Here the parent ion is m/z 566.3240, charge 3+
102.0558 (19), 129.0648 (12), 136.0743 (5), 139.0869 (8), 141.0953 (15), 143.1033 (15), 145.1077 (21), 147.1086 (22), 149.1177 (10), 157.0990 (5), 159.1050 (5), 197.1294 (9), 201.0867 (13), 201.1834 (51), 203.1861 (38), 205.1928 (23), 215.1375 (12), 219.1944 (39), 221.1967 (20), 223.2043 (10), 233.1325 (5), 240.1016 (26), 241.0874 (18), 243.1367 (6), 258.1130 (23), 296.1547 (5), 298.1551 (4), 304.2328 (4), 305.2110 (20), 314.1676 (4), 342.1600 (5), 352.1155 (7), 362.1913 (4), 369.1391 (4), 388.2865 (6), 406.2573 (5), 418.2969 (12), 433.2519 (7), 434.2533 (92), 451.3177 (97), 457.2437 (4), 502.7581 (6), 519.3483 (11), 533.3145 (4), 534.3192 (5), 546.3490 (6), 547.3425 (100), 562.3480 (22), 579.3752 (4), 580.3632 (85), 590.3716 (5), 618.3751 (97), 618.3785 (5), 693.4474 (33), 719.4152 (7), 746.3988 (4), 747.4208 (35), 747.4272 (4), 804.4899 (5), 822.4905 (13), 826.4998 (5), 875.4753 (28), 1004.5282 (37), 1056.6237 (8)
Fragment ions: 451.32 y1 +K(itraq8); 580.36 y2 +E; 693.45 y3 +L; 822.49 y4 +E; 434.25 b1 +(itraq8)-E; 547.34 b2 +L; 618.38 b3 +A; 747.42 b4 +E; 875.48 b5 +Q; 1004.53 b6 +E; 562.35 y2-H2O; 804.49 y4-H2O; 406.26 a1; 519.35 a2; 590.37 a3; 201.09 internal AE; 215.14 internal EL-CO; 243.14 internal EL; 102.06 immonium E; 305.21 cleaved tag
Call: (itraq8)-ELAEQELEK(itraq8), 0.99
Chemical formula: C60[13C]14H125N17[15N]2O25
Precursor mass error: -0.2 ppm
Explained intensity: 59%
Backbone bonds with an ion: 8 of 8
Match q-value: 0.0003
Observed mass: 1695.950 Da
Residues whose order the peaks leave open: none

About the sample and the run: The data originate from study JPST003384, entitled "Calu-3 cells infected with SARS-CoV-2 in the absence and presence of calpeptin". Biological source: Homo sapiens. enzyme=trypsin. Mass spectrometer used: TripleTOF 5600.